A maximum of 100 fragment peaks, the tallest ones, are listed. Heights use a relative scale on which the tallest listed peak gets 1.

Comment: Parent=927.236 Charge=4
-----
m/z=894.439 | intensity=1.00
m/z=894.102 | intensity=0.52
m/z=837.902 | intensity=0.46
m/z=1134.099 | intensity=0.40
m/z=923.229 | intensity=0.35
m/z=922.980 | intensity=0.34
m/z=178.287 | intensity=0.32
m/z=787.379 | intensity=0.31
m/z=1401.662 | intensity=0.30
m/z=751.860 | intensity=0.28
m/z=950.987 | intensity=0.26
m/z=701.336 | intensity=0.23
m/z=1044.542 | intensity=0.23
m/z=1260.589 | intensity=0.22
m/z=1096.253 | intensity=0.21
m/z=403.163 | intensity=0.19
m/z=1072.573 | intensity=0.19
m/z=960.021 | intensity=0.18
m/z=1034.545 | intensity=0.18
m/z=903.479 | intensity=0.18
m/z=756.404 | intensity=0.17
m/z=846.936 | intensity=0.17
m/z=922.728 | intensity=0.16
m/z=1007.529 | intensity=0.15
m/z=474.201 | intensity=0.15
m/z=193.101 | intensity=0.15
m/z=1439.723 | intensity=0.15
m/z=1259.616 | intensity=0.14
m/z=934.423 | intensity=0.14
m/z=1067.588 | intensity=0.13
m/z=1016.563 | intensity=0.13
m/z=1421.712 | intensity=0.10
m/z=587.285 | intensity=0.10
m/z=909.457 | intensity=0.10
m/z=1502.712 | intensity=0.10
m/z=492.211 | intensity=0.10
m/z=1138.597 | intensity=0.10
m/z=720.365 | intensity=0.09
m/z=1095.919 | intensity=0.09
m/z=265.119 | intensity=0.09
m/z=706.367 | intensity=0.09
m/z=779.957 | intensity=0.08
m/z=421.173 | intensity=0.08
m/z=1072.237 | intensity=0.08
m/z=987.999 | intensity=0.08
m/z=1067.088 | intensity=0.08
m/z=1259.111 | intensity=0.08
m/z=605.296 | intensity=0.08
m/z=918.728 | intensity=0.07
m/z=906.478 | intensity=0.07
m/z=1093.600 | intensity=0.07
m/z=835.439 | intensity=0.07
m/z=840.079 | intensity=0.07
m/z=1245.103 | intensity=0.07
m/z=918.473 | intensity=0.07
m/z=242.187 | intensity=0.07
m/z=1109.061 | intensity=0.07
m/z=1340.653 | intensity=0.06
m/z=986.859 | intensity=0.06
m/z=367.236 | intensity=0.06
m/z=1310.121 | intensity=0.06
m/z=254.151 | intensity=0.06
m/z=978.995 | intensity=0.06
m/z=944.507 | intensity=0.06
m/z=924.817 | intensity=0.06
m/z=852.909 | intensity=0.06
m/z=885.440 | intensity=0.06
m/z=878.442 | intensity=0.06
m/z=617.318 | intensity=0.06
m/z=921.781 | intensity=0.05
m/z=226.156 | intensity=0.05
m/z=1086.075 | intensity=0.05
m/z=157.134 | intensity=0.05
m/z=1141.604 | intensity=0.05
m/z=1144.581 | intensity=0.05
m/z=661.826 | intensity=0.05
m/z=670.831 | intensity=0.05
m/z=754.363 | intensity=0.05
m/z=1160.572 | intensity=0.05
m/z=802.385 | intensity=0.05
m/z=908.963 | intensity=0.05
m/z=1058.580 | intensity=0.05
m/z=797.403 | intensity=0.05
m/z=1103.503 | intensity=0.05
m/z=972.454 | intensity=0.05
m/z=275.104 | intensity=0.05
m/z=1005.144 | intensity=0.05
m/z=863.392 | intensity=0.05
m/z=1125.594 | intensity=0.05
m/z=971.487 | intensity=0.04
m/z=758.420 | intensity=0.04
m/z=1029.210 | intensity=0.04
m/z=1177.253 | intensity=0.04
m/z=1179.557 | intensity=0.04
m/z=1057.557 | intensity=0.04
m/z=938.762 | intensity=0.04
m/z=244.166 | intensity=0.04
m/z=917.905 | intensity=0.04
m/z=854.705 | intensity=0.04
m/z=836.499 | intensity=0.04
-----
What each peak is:
m/z 617.318: y_5
m/z 934.423: y_8
m/z 1401.662: y_12
m/z 701.336: y_12^2
m/z 1502.712: y_13
m/z 751.860: y_13^2
m/z 787.379: y_14^2
m/z 837.902: y_15^2
m/z 894.439: y_16^2
m/z 950.987: y_17^2
m/z 1007.529: y_18^2
m/z 1134.099: y_21^2
m/z 756.404: y_21^3
m/z 906.478: y_25^3
m/z 986.859: y_27^3
m/z 1034.545: y_28^3
m/z 1072.237: y_29^3
m/z 1095.919: y_30^3
m/z 1138.597: y_31^3
m/z 421.173: b_3
m/z 492.211: b_4
m/z 605.296: b_5
m/z 1340.653: b_11
m/z 670.831: b_11^2
m/z 1439.723: b_12
m/z 720.365: b_12^2
m/z 797.403: b_14^2
m/z 846.936: b_15^2
m/z 903.479: b_16^2
m/z 960.021: b_17^2
m/z 1016.563: b_18^2
m/z 1067.088: b_19^2
m/z 885.440: y_16-H2O^2
m/z 1125.594: y_21-NH3^2
m/z 275.104: b_2-H2O
m/z 403.163: b_3-H2O
m/z 474.201: b_4-H2O
m/z 587.285: b_5-H2O
m/z 971.487: b_8-H2O
m/z 661.826: b_11-H2O^2
m/z 1421.712: b_12-H2O
m/z 1058.580: b_19-NH3^2
m/z 1093.600: b_20-H2O^2
m/z 265.119: a_2
m/z 922.728: parent-H2O^4
m/z 922.980: parent-NH3^4
m/z 254.151: int(VPG)
m/z 367.236: int(PGVL)
m/z 923.229: parent-NH3^4+i
m/z 1067.588: b_19^2+i
m/z 1072.573: y_29^3+i
m/z 1096.253: y_30^3+i
What it could be: {"EYQAIE[+14.0157]QLAE[+14.0157]HVPGVLLLTATPEQLGMESHFAR": "85%", "something unlisted": "15%"}
Modified residues: methylation on E6 and methylation on E10
Share of listed intensity explained: 68%
Backbone bonds with an ion: 18 of 32
From protein: RNA polymerase-associated protein RapA (rapA, P60241)
Location: 295-327
Residues whose order the peaks leave open: E1-Y2, Q7-L8, A9-H11, P13-G14, P22-L25, G26-E28, S29-R33

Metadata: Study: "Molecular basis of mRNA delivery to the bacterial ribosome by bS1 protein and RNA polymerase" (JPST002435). Organism: Escherichia coli. Sample conditions: fraction: peptide SEC fraction 5. The digest was prepared with trypsin. Note that the data were acquired on Orbitrap Fusion Lumos with HCD fragmentation.